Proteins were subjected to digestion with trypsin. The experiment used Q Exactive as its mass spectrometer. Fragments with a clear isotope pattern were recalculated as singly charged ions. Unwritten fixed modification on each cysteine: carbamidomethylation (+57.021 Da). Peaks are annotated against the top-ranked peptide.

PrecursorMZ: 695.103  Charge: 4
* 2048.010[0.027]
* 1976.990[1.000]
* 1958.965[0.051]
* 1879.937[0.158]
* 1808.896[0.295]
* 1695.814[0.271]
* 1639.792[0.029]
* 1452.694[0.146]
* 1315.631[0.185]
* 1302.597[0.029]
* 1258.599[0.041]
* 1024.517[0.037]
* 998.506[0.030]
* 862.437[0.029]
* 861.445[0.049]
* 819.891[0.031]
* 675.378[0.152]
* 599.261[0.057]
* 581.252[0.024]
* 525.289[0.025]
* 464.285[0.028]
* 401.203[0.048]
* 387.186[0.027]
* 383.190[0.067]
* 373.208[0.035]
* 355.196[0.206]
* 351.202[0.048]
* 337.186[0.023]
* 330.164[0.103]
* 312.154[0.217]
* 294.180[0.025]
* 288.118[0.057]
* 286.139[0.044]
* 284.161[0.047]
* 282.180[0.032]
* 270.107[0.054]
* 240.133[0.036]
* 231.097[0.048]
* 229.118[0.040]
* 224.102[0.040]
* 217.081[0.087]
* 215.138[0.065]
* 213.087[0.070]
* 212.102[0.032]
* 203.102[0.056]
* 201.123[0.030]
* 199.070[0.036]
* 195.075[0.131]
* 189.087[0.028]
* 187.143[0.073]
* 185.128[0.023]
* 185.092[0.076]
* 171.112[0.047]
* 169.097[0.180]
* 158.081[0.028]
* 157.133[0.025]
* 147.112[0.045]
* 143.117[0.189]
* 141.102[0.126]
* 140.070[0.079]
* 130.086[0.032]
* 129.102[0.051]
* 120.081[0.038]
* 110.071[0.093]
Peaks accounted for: 147.112: y1, 294.180: y2, 351.202: y3, 464.285: y4, 675.378: y6, 861.445: y8, 998.506: y9, 1315.631: y12, 1452.694: y13, 1695.814: y16, 1808.896: y17, 1879.937: y18, 1976.990: y19, 2048.010: y20, 1024.517: y20++, 231.097: b2, 288.118: b3, 401.203: b4, 129.102: y1-H2O, 130.086: y1-NH3, 1958.965: y19-H2O, 213.087: b2-H2O, 270.107: b3-H2O, 383.190: b4-H2O, 599.261: b6-H2O, 203.102: a2, 373.208: a4, 141.102: internal AP-CO, 143.117: internal GI-CO, 157.133: internal LA-CO, 169.097: internal AP, 171.112: internal GI, 185.128: internal LA, 187.143: internal TL-CO, 189.087: internal DT-CO, 199.070: internal DT-H2O, 201.123: internal ID-CO, 212.102: internal PN, 215.138: internal TL, 217.081: internal DT, 229.118: internal ID, 240.133: internal APA, 282.180: internal LAP, 286.139: internal GID, 312.154: internal IDT-H2O, 330.164: internal IDT, 387.186: internal TGID, 110.071: Imm-H, 120.081: Imm-F
Top hit: ETGIDTLAPALGSVHGPYHGEPNLGFK [high]
Chemical formula: C125H189N33O39 | Explained intensity: 85% | Backbone bonds with an ion: 17 of 26 | Neutral mass: 2776.383 Da | Cleavage: one end was not made by the enzyme